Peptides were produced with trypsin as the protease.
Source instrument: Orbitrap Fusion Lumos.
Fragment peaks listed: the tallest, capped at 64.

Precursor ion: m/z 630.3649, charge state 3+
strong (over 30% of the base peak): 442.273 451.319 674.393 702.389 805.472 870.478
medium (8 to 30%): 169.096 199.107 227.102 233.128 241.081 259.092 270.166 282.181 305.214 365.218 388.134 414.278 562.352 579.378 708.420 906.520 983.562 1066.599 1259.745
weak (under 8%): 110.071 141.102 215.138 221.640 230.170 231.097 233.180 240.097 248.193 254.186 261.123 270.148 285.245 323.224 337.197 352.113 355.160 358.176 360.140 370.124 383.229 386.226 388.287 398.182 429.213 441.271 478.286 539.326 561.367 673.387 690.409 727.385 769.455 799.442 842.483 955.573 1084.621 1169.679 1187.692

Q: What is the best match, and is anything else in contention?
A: (+304.21)-HPYPALTPEQK(+304.21) 99%

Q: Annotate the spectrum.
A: 451.319 [y1], 579.378 [y2], 708.420 [y3], 805.472 [y4], 906.520 [y5], 1187.692 [y8], 442.273 [b1], 221.640 [b1^2], 539.326 [b2], 270.166 [b2^2], 702.389 [b3], 799.442 [b4], 870.478 [b5], 983.562 [b6], 561.367 [y2-H2O], 562.352 [y2-NH3], 690.409 [y3-H2O], 1169.679 [y8-H2O], 1066.599 [b7-H2O], 414.278 [a1], 674.393 [a3], 842.483 [a5], 955.573 [a6], 141.102 [internal PA-CO], 169.096 [internal PA], 199.107 [internal TP], 215.138 [internal LT], 227.102 [internal PE], 233.128 [internal PY-CO], 261.123 [internal PY], 282.181 [internal PAL], 355.160 [internal PEQ], 358.176 [internal PYP], 383.229 [internal PALT], 429.213 [internal PYPA], 110.071 [immonium H], 305.214 [whole tag]

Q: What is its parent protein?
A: Fructose-bisphosphate aldolase A (Aldoa, P05064), residues 3 to 13.

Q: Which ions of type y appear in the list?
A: y1, y2, y3, y4, y5 and y8.

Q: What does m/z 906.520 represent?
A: For m/z 906.520, the assignment is y5: the last 5 residues (TPEQK), charge 1+.

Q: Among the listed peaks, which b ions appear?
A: b1, b2, b3, b4, b5 and b6.